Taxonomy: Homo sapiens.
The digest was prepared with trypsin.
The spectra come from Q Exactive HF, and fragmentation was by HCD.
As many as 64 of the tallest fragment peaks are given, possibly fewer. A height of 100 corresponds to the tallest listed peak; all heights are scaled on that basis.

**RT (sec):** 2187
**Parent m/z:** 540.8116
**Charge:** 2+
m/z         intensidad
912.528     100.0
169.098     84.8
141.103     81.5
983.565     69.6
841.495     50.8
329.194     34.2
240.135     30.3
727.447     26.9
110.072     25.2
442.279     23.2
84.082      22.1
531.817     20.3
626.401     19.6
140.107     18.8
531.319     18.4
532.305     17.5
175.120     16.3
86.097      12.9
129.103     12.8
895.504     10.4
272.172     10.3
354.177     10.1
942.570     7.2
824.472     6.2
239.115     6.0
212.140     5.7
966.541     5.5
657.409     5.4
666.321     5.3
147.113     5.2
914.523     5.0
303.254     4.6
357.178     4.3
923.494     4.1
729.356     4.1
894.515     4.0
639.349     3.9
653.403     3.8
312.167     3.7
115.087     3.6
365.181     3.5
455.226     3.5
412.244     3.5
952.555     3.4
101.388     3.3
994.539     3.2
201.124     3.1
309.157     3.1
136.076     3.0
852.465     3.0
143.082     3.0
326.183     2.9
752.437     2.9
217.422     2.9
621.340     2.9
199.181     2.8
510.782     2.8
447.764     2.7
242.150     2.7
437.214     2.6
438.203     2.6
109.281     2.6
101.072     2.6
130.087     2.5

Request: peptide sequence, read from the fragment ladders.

The neutral mass is 1079.609 Da for the 2+ precursor at m/z 540.8116.

Start at 19.018 (water plus a proton) and follow the y series from the C-terminus:
y1 175.120: +156.102 = R
y2 272.172: +97.052 = P
y3 329.194: +57.022 = G
y4 442.279: +113.085 = L/I
y? 626.401: +184.122 = a gap that could be A + L/I
y? 727.447: +101.046 = T
y? 841.495: +114.048 = N
y? 912.528: +71.033 = A
y? 983.565: +71.037 = A
Difference between MH+ and the last y ion: 97.05 = P

b series, N-terminal residue first, counted from a proton (1.007):
b2 169.098: +168.091 = a gap that could be A + P
b3 240.135: +71.037 = A
b4 354.177: +114.042 = N
b5 455.226: +101.049 = T
b? 639.349: +184.123 = a gap that could be A + L/I
b? 752.437: +113.088 = L/I
From the last b ion to the whole peptide (MH+, less water): 310.17 = an unassigned stretch

Combined: PAANT[184.123 Da]LGPR. These steps give only the mass of each gap. L = Leu or Ile.

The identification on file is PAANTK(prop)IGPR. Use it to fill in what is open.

184.123: K(prop), 184.121 by calculation
The whole peptide comes to 1079.609 Da, against 1079.609 measured.

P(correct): 90%
Peak annotations: y1 175.120, y2 272.172, y3 329.194, y4 442.279, y5 626.401, y6 727.447, y7 841.495, y8 912.528, y9 983.565, b2 169.098, b3 240.135, b4 354.177, b5 455.226, b6 639.349, b7 752.437, y3-NH3 312.167, y7-NH3 824.472, y7-H2O²⁺ 412.244, y8-H2O 894.515, y8-NH3 895.504, y8-H2O²⁺ 447.764, y9-NH3 966.541, b5-H2O 437.214, b5-NH3 438.203, b6-H2O 621.340, a2 141.103, a3 212.140, a4 326.183, precursor-NH3²⁺ 532.305, int(AA-CO) 115.087, int(AA) 143.082, immonium L/I 86.097